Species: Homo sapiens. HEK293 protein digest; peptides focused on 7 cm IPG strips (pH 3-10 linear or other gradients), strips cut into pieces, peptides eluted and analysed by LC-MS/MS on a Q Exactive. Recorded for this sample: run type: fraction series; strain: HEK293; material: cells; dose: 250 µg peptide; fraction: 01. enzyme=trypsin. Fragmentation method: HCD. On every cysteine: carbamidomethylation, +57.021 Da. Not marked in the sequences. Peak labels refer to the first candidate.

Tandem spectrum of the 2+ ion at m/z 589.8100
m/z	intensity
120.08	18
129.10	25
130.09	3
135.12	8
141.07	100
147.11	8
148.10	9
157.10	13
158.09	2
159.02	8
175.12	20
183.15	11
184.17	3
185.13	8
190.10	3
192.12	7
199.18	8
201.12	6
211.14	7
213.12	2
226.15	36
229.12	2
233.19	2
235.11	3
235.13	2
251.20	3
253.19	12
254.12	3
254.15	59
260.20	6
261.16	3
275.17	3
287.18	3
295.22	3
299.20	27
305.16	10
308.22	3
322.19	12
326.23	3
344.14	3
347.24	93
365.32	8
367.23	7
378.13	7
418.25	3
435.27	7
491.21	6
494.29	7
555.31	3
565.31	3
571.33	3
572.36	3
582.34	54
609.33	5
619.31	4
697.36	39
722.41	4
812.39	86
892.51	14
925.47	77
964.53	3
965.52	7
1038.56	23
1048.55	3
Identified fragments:
ion	m/z
y1 +R	175.12
y2 +F	322.19
y3 +L	435.27
y4 +F	582.34
y5 +D	697.36
y6 +D	812.39
y7 +L	925.47
y8 +L	1038.56
b1 +(carb)-P	141.07
b2 +L	254.15
b3 +L	367.23
y1-NH3	158.09
y2-NH3	305.16
y3-NH3	418.25
y4-NH3	565.31
a2	226.15
int(LD-CO)	201.12
int(LD)	229.12
int(FL)	261.16
int(LDD)	344.14
int(DDF)	378.13
int(LDDF)	491.21
immonium F	120.08
Candidates, best first:
1. (carb)-PLLDDFLFR: very high, 99%
Monoisotopic mass: 1177.6132 Da
Cleavages seen: 8 of 8
Protein match: Ubiquitin carboxyl-terminal hydrolase 24 (USP24, Q9UPU5)
Observed mass: 1177.605 Da
Order taken from the database: none